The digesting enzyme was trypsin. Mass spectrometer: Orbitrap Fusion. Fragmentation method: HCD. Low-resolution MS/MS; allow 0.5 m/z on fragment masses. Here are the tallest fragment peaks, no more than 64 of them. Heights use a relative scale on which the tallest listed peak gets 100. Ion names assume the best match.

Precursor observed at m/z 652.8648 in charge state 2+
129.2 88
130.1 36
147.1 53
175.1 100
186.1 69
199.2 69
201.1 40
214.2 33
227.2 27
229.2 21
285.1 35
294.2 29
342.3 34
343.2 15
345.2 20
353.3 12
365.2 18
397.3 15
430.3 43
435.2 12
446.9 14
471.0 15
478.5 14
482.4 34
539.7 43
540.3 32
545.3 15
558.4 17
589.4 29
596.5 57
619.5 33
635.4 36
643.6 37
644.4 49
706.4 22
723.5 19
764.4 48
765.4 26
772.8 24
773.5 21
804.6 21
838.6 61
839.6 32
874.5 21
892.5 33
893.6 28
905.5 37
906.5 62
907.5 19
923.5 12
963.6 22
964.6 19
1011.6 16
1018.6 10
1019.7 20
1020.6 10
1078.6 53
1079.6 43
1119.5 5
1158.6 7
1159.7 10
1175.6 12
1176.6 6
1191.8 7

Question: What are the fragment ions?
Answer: 147.1 y1 +K; 294.2 y2 +F; 365.2 y3 +A; 635.4 y6 +QAA; 764.4 y7 +E; 892.5 y8 +K; 446.9 y8++; 963.6 y9 +A; 482.4 y9++; 1078.6 y10 +D; 1191.8 y11 +L; 596.5 y11++; 227.2 b2 +LL; 342.3 b3 +D; 471.0 b9++; 1011.6 b10 +A; 1158.6 b11 +F; 129.2 y1-H2O; 874.5 y8-H2O; 923.5 b9-NH3; 199.2 a2; 643.6 precursor-H2O++; 765.4 y7 iso1; 1079.6 y10 iso1

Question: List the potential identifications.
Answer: LLDAKEQAAAFK (confidence 99%)

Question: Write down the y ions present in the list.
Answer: y1, y2, y3, y6, y7, y8, y9, y10 and y11.